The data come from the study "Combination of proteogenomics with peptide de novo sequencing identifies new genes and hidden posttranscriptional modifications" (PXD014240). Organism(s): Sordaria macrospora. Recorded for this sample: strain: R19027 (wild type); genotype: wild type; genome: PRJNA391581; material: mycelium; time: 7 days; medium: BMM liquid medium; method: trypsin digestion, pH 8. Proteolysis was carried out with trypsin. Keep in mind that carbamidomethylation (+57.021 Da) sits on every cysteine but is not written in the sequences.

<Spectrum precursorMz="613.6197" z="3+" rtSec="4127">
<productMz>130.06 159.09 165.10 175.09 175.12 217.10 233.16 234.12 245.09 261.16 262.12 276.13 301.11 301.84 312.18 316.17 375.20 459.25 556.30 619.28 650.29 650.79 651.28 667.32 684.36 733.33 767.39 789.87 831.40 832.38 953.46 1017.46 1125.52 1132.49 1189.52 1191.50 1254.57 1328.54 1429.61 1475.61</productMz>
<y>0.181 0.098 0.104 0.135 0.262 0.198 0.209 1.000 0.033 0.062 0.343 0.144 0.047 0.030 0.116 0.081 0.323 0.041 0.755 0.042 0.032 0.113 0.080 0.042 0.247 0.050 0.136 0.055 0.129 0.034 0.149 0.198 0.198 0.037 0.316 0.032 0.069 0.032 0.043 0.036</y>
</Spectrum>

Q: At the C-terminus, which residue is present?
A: Arginine, symbol R.

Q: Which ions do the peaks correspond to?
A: 175.12 [y1 +R], 312.18 [y2 +H], 459.25 [y3 +F], 556.30 [y4 +P], 684.36 [y5 +Q], 831.40 [y6 +M[+15.9949]], 1017.46 [y7 +W], 1132.49 [y8 +D], 1189.52 [y9 +G], 262.12 [b2 +NF], 375.20 [b3 +L], 667.32 [y5-17], 767.39 [y6-64], 1125.52 [y9-64], 650.29 [y10-18^2], 650.79 [y10-17^2], 245.09 [b2-17], 234.12 [a2], 233.16 [FL-28 internal], 261.16 [FL internal], 276.13 [FQ internal], 301.11 [QGD internal], 159.09 [imm. W]

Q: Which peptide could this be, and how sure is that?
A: {"NFLFQGDWM[+15.9949]QPFHR": "99%"}

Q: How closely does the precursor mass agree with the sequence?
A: Referenced to the computed m/z of 613.6192, the error is +0.8 ppm.

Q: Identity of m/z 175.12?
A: The signal at m/z 175.12 is annotated y1: the last residue (R), charge 1+.

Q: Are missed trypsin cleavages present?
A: Missed sites: 0.

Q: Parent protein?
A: Carboxypeptidase (SMACR_01911, A0A8S8ZX07), residues 438 to 451.